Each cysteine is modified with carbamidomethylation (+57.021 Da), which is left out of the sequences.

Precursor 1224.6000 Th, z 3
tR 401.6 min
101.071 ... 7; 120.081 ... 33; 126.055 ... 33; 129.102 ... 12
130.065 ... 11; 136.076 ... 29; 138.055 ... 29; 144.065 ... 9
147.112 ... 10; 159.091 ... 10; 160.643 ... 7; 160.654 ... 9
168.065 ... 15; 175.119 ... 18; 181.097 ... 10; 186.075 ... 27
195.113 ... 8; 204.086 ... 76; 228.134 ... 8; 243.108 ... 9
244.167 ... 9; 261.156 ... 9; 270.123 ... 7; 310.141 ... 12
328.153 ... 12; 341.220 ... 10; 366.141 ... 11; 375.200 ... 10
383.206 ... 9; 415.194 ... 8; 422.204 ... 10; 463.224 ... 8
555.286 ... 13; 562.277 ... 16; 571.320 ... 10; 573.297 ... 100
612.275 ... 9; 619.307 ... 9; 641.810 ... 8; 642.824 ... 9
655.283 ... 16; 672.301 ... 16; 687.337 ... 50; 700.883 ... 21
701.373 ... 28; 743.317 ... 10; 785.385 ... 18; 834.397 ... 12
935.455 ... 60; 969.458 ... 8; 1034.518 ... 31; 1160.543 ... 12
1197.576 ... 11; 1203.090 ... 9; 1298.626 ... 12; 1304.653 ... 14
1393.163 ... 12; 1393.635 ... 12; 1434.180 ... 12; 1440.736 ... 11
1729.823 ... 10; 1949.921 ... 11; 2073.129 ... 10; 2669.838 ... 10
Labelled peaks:
147.112  y1 +K
261.156  y2 +N
375.200  y3 +N
573.297  y5 +PT
687.337  y6 +N
834.397  y7 +F
935.455  y8 +T
1034.518  y9 +V
1197.576  y10 +Y
571.320  b5
129.102  y1-H2O
555.286  y5-H2O
270.123  b2-H2O
383.206  b3-H2O
672.301  internal PACTLE
101.071  imm. Q
120.081  imm. F
136.076  imm. Y
159.091  imm. W
Top hit: WTLAVETPACTLELPTEYGVQNYVTFNPTNNK isolated at M+1
Confidence in the match: strong, 90%
Chemical formula: C165H248N40O53S
Calculated monoisotopic mass: 3669.7661 Da
Matched intensity: 41%
Source protein: Cilia- and flagella-associated protein 251 (CFAP251, Q8TBY9)
Residues: 377-408
Species: Homo sapiens
Observed mass: 3670.778 Da (M+1 peak)
Order not shown by the fragments: W1-V5, E6-N22, P28-T29

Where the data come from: In terms of species, the sample is from Homo sapiens. Conditions of this sample: material: ejaculated spermatozoa. Enzyme used for proteolysis: trypsin. Precursor fragmentation: HCD.